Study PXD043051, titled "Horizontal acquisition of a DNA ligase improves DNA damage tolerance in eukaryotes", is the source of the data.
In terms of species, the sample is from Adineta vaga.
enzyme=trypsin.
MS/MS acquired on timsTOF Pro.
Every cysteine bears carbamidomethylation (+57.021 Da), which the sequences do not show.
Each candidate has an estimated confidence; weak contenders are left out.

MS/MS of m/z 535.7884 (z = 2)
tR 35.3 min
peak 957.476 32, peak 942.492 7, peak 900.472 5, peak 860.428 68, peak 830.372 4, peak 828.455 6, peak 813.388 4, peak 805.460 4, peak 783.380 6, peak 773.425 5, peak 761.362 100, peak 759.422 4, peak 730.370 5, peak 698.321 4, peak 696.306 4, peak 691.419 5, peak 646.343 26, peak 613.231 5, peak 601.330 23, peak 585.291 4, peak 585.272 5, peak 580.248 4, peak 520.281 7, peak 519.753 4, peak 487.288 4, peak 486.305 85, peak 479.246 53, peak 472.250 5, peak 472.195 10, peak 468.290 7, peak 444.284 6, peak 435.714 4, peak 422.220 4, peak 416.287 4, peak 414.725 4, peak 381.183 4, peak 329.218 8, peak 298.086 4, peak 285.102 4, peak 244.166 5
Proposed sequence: IPVCDPTLR, probability 99%
Precursor mass error: +3.0 ppm
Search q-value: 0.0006
Stretches of unproven order: P6-T7, L8-R9
Peaks accounted for:
peak 957.476 32 [y(8)], peak 942.492 7 [?], peak 900.472 5 [?], peak 860.428 68 [y(7)], peak 830.372 4 [?], peak 828.455 6 [?], peak 813.388 4 [?], peak 805.460 4 [?], peak 783.380 6 [b(7)], peak 773.425 5 [?], peak 761.362 100 [y(6)], peak 759.422 4 [?], peak 730.370 5 [?], peak 698.321 4 [?], peak 696.306 4 [?], peak 691.419 5 [?], peak 646.343 26 [?], peak 613.231 5 [?], peak 601.330 23 [y(5)], peak 585.291 4 [?], peak 585.272 5 [b(5)], peak 580.248 4 [?], peak 520.281 7 [?], peak 519.753 4 [?], peak 487.288 4 [?], peak 486.305 85 [y(4)], peak 479.246 53 [y(8)++], peak 472.250 5 [?], peak 472.195 10 [?], peak 468.290 7 [y(4)-H2O], peak 444.284 6 [?], peak 435.714 4 [?], peak 422.220 4 [?], peak 416.287 4 [?], peak 414.725 4 [?], peak 381.183 4 [y(6)++], peak 329.218 8 [?], peak 298.086 4 [?], peak 285.102 4 [?], peak 244.166 5 [?]